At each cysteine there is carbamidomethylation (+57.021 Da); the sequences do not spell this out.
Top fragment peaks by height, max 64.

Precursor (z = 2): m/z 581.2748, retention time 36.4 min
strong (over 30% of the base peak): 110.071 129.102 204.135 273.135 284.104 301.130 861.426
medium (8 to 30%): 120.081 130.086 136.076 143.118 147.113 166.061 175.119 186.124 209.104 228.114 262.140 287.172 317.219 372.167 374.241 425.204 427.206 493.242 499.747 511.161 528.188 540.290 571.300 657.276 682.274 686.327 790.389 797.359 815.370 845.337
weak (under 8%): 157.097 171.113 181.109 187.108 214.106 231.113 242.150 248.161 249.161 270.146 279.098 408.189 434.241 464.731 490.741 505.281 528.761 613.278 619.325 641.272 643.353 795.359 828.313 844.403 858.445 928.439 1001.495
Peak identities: y1 at 147.113; y2 at 204.135; y3 at 317.219; y4 at 374.241; y5 at 505.281; y6 at 619.325; y8 at 790.389; y9 at 861.426; y10(2+) at 499.747; b2 at 301.130; b3 at 372.167; b6 at 657.276; b8 at 845.337; y1-18 at 129.102; y1-17 at 130.086; y2-18 at 186.124; y2-17 at 187.108; y9-17 at 844.403; b8-17 at 828.313; a2 at 273.135; int GI-28 at 143.118; int GI at 171.113; int HA-28 at 181.109; int HA at 209.104; H immonium at 110.071; Y immonium at 136.076
Hits: {"YHAGNNMGIGK": "99%"}
Theoretical neutral mass: 1160.5397 Da
Bonds covered: 9 of 10
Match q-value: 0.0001

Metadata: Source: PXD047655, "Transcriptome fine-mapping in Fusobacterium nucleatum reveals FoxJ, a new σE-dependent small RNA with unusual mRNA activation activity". Sample species: Fusobacterium nucleatum subsp. nucleatum ATCC 23726. Recorded for this sample: strain: ATCC 23726; material: cells; genome: NZ_CP028109.1. Protein digestion was performed with trypsin. Instrument = Orbitrap Fusion; fragmentation = HCD.